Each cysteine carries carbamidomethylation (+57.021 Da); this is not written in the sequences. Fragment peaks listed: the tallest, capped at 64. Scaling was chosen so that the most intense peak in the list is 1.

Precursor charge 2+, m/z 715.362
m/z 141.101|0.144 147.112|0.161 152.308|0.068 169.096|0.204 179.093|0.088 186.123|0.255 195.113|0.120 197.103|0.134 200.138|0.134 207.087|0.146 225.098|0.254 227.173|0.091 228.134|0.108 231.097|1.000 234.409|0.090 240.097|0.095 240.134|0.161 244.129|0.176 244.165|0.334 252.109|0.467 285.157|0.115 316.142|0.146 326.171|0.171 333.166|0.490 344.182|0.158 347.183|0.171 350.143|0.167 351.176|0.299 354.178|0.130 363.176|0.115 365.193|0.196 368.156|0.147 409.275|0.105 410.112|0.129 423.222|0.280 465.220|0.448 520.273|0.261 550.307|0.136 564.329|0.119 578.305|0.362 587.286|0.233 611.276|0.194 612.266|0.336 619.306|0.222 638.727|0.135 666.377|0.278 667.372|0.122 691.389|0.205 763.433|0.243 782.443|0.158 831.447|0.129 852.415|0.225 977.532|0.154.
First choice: NVHNILQGVSHPD
Reliability: 0.99
Formula: C61H96N20O20
Theoretical neutral mass: 1428.7110 Da
Bond coverage: 7 of 12
Termini: one end was not made by the enzyme
Order not fixed by the main ion series: N1-H3, G8-S10, P12-D13
Fragment ions: 231.097 (y2), 333.166 (b3-H2O), 465.220 (b4), 578.305 (b5), 351.176 (b3), 186.123 (a2), 852.415 (y8), 691.389 (b6), 365.193 (HNI internal), 611.276 (y6), 244.129 (GVS internal), 350.143 (y3-H2O), 368.156 (y3), 550.307 (a5), 285.157 (QGV internal)

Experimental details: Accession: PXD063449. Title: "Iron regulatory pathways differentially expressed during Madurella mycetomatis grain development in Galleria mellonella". Biological source: Madurella mycetomatis. Conditions of this sample: strain: MM55; material: mycelia; treatment: iron limitation; time: 7 days; medium: iron-deplete yeast nitrogen base with glucose and glutamine, pH 6.5; extract: SDS lysate, FASP tryptic digest. Proteins were proteolysed with trypsin. Spectra from Q Exactive, fragmentation method HCD.